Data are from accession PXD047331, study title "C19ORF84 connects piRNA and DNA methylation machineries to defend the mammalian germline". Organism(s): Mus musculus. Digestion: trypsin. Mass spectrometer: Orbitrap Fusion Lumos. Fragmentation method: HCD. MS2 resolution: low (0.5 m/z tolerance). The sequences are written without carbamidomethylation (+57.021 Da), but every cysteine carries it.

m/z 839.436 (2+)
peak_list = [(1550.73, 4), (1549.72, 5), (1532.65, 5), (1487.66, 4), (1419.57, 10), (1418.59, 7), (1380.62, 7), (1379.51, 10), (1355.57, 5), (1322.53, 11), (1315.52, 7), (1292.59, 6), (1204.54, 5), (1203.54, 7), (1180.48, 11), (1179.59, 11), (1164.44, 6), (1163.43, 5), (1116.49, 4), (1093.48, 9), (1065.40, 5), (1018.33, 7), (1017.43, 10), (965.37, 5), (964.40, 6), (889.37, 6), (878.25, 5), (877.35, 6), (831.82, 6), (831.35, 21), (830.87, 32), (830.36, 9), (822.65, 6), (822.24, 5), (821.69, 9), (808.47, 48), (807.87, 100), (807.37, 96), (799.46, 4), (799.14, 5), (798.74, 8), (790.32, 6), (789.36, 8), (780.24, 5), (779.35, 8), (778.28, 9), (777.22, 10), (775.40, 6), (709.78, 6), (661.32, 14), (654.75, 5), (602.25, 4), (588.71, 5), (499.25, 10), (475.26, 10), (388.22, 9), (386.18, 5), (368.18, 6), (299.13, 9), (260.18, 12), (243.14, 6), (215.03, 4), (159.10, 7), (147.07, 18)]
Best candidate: KGISLNM[+15.9949]EQWSQLK
Chance of being right: 0.99
Other candidates: n/a
Mods: oxidation on M7
Chemical formula: C73H120N20O23S
Bond coverage: 11 of 13
Stretches of unproven order: G2-I3, M7-E8
Ions assigned:
* 147.07 = y(1)
* 159.10 = Imm-W
* 243.14 = y(2)-NH3
* 260.18 = y(2)
* 299.13 = b(3)
* 368.18 = b(4)-H2O
* 386.18 = b(4)
* 388.22 = y(3)
* 475.26 = y(4)
* 499.25 = b(5)
* 602.25 = b(10)++
* 661.32 = y(5)
* 709.78 = b(12)++
* 775.40 = y(13)++
* 789.36 = y(6)
* 830.87 = precursor-H2O++
* 831.35 = precursor-NH3++
* 889.37 = b(8)
* 1017.43 = b(9)
* 1018.33 = b(9) M+1
* 1065.40 = y(8)
* 1179.59 = y(9)
* 1203.54 = b(10)
* 1204.54 = b(10) M+1
* 1292.59 = y(10)
* 1379.51 = y(11)
* 1380.62 = y(11) M+1
* 1418.59 = b(12)
* 1532.65 = y(13)-NH3
* 1549.72 = y(13)
* 1550.73 = y(13) M+1